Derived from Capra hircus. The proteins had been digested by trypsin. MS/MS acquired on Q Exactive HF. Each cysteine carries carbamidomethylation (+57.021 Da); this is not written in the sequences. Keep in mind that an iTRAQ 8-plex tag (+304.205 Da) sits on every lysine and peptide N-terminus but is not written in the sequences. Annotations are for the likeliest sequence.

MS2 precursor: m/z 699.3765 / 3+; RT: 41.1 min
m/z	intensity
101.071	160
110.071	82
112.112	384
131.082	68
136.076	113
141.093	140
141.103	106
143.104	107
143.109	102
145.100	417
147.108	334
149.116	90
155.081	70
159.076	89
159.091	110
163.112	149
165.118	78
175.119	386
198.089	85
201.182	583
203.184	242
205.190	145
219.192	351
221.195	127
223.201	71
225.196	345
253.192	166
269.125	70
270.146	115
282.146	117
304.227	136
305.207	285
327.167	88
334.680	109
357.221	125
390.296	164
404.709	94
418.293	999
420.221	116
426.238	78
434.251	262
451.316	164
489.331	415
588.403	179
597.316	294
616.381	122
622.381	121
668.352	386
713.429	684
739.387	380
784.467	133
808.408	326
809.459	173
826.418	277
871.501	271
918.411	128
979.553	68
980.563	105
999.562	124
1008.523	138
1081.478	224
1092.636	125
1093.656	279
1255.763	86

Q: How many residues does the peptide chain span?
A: Residues: 18.

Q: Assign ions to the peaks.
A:
ion	m/z
y7	713.429
y1	175.119
b3	668.352
b4	739.387
b5-H2O	808.408
b2	597.316
b5	826.418
y9	871.501
b1	434.251
imm Q	101.071
b7-H2O	1008.523
y8	784.467
y7++	357.221
y10	999.562
y6	616.381
imm Y	136.076
APGT internal	327.167
PGTAV internal	426.238

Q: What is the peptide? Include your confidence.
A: EYAASLSAQSAPGTAVLR [near certain, 99%]

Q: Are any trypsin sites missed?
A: Zero missed sites.